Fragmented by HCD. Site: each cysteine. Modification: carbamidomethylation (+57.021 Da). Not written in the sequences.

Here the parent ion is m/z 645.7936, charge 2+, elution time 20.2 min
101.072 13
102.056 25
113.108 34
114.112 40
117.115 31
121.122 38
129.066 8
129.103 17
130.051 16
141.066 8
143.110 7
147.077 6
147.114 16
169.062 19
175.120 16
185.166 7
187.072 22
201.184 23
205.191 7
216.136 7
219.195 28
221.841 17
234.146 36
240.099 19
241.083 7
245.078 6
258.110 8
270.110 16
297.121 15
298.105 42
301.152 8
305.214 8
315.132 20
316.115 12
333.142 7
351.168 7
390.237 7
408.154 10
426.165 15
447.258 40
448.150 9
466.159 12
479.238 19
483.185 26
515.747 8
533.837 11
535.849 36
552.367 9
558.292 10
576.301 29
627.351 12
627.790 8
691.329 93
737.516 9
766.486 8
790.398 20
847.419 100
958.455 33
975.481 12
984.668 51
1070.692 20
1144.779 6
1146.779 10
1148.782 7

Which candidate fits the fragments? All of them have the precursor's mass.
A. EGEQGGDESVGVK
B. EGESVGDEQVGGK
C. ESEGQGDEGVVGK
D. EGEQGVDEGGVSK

D fits best. The number of matched b and y ions is 6 for A, 4 for B, 1 for C and 11 for D.

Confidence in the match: firm
Ions assigned:
* 101.07 = immonium Q
* 102.06 = a(1)
* 129.10 = y(1)-H2O
* 147.11 = y(1)
* 169.06 = b(2)-H2O
* 187.07 = b(2)
* 216.14 = y(2)-H2O
* 234.15 = y(2)
* 240.10 = internal EQ-H2O
* 245.08 = internal DE
* 258.11 = internal EQ
* 297.12 = internal GEQ-H2O
* 298.11 = b(3)-H2O
* 301.15 = internal GGVS
* 315.13 = internal GEQ
* 316.12 = b(3)
* 390.24 = y(4)
* 426.17 = b(4)-H2O
* 447.26 = y(5)
* 479.24 = y(10)-H2O++
* 483.19 = b(5)-H2O
* 558.29 = y(6)-H2O
* 576.30 = y(6)
* 691.33 = y(7)
* 790.40 = y(8)
* 847.42 = y(9)
* 958.46 = y(10)-NH3
* 975.48 = y(10)